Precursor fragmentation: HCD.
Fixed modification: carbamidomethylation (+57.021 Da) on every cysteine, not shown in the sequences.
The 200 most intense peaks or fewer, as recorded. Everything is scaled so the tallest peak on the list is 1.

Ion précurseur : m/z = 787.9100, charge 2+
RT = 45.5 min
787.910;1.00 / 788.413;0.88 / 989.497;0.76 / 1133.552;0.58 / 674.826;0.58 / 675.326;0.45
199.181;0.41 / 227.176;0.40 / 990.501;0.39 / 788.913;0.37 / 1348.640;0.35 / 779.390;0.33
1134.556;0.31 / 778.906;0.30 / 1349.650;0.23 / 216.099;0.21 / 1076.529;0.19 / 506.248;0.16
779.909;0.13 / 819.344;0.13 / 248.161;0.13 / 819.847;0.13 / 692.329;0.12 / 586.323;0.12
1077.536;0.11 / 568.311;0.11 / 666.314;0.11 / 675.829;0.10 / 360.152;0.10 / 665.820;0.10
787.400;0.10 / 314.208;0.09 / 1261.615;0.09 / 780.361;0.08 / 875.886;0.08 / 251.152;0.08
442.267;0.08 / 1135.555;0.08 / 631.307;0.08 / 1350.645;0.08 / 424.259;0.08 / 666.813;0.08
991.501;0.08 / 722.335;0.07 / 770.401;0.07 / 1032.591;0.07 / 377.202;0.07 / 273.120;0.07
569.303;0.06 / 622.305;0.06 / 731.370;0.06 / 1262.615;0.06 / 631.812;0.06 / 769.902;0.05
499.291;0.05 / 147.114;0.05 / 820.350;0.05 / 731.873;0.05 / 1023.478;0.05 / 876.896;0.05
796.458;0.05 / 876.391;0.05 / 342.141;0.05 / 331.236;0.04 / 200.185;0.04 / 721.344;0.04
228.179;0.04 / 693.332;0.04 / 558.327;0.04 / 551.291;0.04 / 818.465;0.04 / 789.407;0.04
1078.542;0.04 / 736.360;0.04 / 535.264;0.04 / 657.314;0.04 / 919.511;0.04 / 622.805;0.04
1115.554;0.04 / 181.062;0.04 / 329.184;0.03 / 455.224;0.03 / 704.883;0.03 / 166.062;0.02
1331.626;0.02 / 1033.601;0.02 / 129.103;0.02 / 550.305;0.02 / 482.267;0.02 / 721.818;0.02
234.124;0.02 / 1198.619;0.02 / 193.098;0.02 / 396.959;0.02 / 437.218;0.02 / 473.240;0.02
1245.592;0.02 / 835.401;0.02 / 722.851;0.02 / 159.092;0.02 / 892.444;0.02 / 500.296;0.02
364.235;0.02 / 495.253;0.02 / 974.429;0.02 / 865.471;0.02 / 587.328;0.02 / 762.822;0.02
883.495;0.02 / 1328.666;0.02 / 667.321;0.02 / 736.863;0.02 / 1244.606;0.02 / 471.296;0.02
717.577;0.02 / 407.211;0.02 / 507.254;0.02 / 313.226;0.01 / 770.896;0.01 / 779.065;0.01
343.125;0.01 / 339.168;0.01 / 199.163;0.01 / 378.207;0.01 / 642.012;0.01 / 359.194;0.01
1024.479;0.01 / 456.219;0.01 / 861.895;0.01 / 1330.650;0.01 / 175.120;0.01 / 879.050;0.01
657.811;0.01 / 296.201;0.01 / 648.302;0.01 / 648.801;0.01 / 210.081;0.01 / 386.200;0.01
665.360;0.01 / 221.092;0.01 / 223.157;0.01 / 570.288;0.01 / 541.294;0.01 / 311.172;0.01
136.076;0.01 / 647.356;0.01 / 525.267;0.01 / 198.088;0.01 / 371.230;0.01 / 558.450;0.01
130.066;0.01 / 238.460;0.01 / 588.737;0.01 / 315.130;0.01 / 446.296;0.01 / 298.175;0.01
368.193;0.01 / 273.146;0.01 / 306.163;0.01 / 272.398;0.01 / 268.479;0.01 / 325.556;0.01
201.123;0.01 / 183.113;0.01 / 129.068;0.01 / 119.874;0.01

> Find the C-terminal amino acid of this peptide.
Lysine [K].

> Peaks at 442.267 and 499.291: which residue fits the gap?
The distance between the peaks is 57.024, which fits the residue mass of glycine (G), 57.021.

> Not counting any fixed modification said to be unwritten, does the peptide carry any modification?
No, none.

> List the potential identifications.
LLSQGSPLSWEETK (confident)

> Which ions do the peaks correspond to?
y1-H2O (129.10); y1 (147.11); immonium W (159.09); int(LS-H2O) (183.11); int(SQ-H2O) (198.09); a2 (199.18); a2 isotope (200.19); int(LS) (201.12); int(SQ) (216.10); b2 (227.18); b2 isotope (228.18); y2 (248.16); int(SQG) (273.12); b3-H2O (296.20); int(SPL) (298.18); int(LSQ-H2O) (311.17); b3 (314.21); int(LSQ) (329.18); y3-H2O (359.19); int(SQGS) (360.15); y3 (377.20); y3 isotope (378.21); b4-H2O (424.26); b4 (442.27); a5 (471.30); b5-NH3 (482.27); y8^2+ (495.25); b5 (499.29); b5 isotope (500.30); y4 (506.25); y4 isotope (507.25); a6 (558.33); b6-H2O (568.31); b6-NH3 (569.30); b6 (586.32); b6 isotope (587.33); y11-H2O^2+ (622.31); y11-H2O^2+ isotope (622.81); y11^2+ (631.31); y11^2+ isotope (631.81); b7-H2O (665.36); y12-H2O^2+ (665.82); y12-NH3^2+ (666.31); y12-NH3^2+ isotope (666.81); y12^2+ (674.83); y12^2+ isotope (675.33); y12^2+ 2nd isotope (675.83); y5 (692.33); y5 isotope (693.33); y13-NH3^2+ (722.85); y13^2+ (731.37); y13^2+ isotope (731.87); p-H2O^2+ (778.91); p-NH3^2+ (779.39); p^2+ (787.91); p^2+ isotope (788.41); p^2+ 2nd isotope (788.91); b8 (796.46); b9-H2O (865.47); b9 (883.50); y7 (892.44); y8 (989.50); y8 isotope (990.50); y8 2nd isotope (991.50); y9 (1076.53); y9 isotope (1077.54); y9 2nd isotope (1078.54); y10-H2O (1115.55); y10 (1133.55); y10 isotope (1134.56); y10 2nd isotope (1135.56); b11 (1198.62); y11 (1261.62); y11 isotope (1262.62); y12-NH3 (1331.63); y12 (1348.64); y12 isotope (1349.65); y12 2nd isotope (1350.65)

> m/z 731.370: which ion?
The peak at m/z 731.370 comes from y13^2+, that is, the last 13 residues (LSQGSPLSWEETK), charge 2+.